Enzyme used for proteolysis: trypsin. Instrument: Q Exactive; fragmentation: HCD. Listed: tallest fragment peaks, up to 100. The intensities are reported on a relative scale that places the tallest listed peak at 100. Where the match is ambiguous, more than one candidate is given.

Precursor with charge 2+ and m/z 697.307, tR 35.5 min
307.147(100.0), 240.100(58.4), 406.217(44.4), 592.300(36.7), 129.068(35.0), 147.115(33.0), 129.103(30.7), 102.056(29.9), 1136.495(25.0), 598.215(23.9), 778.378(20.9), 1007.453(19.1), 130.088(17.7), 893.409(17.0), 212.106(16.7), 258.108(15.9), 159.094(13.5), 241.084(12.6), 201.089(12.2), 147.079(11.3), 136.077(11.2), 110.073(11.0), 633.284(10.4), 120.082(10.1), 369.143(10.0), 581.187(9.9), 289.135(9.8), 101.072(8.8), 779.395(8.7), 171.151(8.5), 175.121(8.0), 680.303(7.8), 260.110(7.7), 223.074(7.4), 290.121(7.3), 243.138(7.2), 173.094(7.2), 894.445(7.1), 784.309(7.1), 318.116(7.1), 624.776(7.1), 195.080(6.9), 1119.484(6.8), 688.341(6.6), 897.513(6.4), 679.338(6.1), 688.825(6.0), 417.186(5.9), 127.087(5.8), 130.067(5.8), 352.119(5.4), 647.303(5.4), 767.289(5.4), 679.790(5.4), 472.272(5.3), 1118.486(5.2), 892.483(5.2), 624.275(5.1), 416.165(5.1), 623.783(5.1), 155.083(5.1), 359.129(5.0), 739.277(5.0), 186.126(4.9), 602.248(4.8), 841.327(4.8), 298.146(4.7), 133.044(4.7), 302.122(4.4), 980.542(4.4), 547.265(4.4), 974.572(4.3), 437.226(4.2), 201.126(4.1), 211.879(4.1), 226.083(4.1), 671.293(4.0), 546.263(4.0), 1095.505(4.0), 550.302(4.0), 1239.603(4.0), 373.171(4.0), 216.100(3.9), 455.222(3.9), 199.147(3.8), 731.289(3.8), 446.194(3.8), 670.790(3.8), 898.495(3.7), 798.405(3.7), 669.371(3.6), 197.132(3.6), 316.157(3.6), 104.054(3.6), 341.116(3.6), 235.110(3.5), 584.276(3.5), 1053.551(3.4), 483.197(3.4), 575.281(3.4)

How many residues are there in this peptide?
Its length is 10 residues.

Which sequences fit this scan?
EQENDWWVC[+57.0215]K - 99%

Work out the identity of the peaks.
* 101.072 = imm Q
* 102.056 = a1
* 129.103 = y1-H2O
* 130.088 = y1-NH3
* 133.044 = imm C(cam)
* 147.115 = y1
* 159.094 = imm W
* 240.100 = b2-H2O
* 241.084 = b2-NH3
* 260.110 = int. VC[+57.0215]
* 289.135 = y2-H2O
* 290.121 = y2-NH3
* 307.147 = y2
* 369.143 = b3-H2O
* 373.171 = int. WW
* 406.217 = y3
* 446.194 = int. WVC[+57.0215]
* 592.300 = y4
* 598.215 = b5-H2O
* 602.248 = int. NDWW
* 623.783 = y9-H2O++
* 624.275 = y9-NH3++
* 624.776 = y9-NH3++ isotope
* 778.378 = y5
* 893.409 = y6
* 1007.453 = y7
* 1118.486 = y8-H2O
* 1119.484 = y8-H2O isotope
* 1136.495 = y8

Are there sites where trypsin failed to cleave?
None present.